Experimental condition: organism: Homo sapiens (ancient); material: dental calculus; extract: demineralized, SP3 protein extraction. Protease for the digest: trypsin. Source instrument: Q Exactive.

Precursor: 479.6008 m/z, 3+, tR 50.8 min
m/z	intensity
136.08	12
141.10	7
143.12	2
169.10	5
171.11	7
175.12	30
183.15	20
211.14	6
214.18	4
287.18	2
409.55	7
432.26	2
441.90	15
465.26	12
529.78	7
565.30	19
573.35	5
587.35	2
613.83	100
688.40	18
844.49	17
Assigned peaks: 175.12 (y1 +R), 573.35 (y4 +EIR), 287.18 (y4++), 465.26 (y8++), 529.78 (y9++ +E), 613.83 (y11++ +PA), 409.55 (y11+++), 441.90 (y12+++ +P), 211.14 (b2 +LP), 565.30 (b6), 183.15 (a2), 141.10 (internal PA-CO), 169.10 (internal PA)
Hits:
- LPPAEGALDEIRR | 99%
Mods: none; Elemental formula: C62H105N19O20; Monoisotopic mass: 1435.7783 Da; Precursor error: +1.6 ppm; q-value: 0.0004; Precursor neutral mass: 1435.781 Da